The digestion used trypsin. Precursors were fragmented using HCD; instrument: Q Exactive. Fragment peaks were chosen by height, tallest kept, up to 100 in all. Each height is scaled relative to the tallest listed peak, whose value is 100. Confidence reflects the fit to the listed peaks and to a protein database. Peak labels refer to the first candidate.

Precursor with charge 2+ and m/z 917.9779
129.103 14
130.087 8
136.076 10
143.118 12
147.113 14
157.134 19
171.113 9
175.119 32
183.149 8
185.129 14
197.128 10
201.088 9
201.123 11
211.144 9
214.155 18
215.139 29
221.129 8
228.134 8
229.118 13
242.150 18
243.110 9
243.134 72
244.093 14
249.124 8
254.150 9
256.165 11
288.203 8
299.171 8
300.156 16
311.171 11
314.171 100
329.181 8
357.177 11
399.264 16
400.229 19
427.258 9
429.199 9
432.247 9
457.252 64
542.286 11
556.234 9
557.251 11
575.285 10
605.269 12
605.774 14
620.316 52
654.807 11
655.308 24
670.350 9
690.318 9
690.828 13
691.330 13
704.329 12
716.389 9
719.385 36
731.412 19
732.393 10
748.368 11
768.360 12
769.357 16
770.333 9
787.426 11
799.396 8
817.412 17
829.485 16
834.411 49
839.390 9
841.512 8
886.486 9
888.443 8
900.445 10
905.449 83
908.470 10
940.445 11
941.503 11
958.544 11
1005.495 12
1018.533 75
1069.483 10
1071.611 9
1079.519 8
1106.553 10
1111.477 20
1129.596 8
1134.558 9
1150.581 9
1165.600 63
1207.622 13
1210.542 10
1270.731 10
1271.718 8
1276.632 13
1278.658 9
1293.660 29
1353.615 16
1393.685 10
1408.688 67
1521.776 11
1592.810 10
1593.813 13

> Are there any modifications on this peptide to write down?
Nope.

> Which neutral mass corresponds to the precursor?
Evaluating 2 × (m/z − 1.00728) gives 1833.941 Da.

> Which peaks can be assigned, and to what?
175.119 y1 +R
400.229 y3 +PQ
457.252 y4 +G
620.316 y5 +Y
719.385 y6 +V
834.411 y7 +D
905.449 y8 +A
1018.533 y9 +L
1165.600 y10 +F
1293.660 y11 +Q
1408.688 y12 +D
1521.776 y13 +I
1592.810 y14 +A
243.134 b2 +LE
314.171 b3 +A
427.258 b4 +I
542.286 b5 +D
817.412 b7 +QF
1276.632 y11-NH3
799.396 b7-H2O
215.139 a2
399.264 a4
157.134 int. AI-CO
185.129 int. AI
201.088 int. EA
201.123 int. ID-CO
229.118 int. ID
244.093 int. DQ
300.156 int. AID
357.177 int. IDQ
429.199 int. EAID
136.076 imm(Y)
1593.813 y14 M+1

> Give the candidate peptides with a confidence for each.
LEAIDQFLADVYGPQR
Confidence in the match: fairly confident, 90%

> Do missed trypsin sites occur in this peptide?
No, none.

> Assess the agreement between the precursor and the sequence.
A theoretical m/z of 917.9703 puts the error at +8.2 ppm.

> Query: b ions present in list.
b2, b3, b4, b5 and b7.

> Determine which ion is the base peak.
The ion b3 gives the peak at m/z 314.171; it corresponds to the first 3 residues (LEA), charge 1+.